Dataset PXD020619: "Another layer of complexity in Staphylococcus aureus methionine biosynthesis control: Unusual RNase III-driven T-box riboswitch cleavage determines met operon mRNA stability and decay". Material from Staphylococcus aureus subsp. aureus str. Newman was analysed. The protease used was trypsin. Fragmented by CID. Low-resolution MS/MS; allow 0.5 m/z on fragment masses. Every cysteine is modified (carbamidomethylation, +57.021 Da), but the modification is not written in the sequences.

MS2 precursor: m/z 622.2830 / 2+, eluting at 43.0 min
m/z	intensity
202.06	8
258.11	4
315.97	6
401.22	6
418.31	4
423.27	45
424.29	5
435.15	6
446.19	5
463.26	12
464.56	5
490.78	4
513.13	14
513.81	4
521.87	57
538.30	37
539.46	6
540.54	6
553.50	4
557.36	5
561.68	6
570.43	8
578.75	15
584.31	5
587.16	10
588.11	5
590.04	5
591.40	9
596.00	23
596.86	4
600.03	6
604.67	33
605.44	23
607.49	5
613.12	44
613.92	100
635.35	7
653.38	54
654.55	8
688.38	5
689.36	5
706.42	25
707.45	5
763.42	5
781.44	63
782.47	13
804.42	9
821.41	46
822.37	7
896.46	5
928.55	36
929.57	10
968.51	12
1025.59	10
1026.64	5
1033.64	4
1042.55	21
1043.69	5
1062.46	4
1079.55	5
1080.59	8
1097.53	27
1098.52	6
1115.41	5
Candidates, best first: {"SNNFKDDFEK": "99%"}
Formula: C54H78N14O20
Monoisotopic mass: 1242.5517 Da
Error: -0.2 ppm
Bonds covered: 9 of 9
Protein: Elastin-binding protein EbpS (ebpS, A6QH29)
Precursor neutral mass: 1242.551 Da
Stretches of unproven order: none
Assignments:
202.06	8	b_2+
258.11	4	y_2-H2O+
315.97	6	?
401.22	6	?
418.31	4	?
423.27	45	y_3+
424.29	5	y_3+ 13C
435.15	6	?
446.19	5	b_4-NH3+
463.26	12	b_4+
464.56	5	?
490.78	4	?
513.13	14	?
513.81	4	?
521.87	57	y_8++
538.30	37	y_4+
539.46	6	y_4+ 13C
540.54	6	?
553.50	4	?
557.36	5	?
561.68	6	?
570.43	8	?
578.75	15	y_9++
584.31	5	?
587.16	10	?
588.11	5	?
590.04	5	?
591.40	9	b_5+
596.00	23	?
596.86	4	?
600.03	6	?
604.67	33	?
605.44	23	?
607.49	5	?
613.12	44	precursor-H2O++
613.92	100	?
635.35	7	y_5-H2O+
653.38	54	y_5+
654.55	8	y_5+ 13C
688.38	5	b_6-H2O+
689.36	5	?
706.42	25	b_6+
707.45	5	b_6+ 13C
763.42	5	y_6-H2O+
781.44	63	y_6+
782.47	13	y_6+ 13C
804.42	9	b_7-NH3+
821.41	46	b_7+
822.37	7	b_7+ 13C
896.46	5	?
928.55	36	y_7+
929.57	10	y_7+ 13C
968.51	12	b_8+
1025.59	10	y_8-NH3+
1026.64	5	y_8-NH3+ 13C
1033.64	4	?
1042.55	21	y_8+
1043.69	5	y_8+ 13C
1062.46	4	?
1079.55	5	b_9-H2O+
1080.59	8	b_9-NH3+
1097.53	27	b_9+
1098.52	6	b_9+ 13C
1115.41	5	?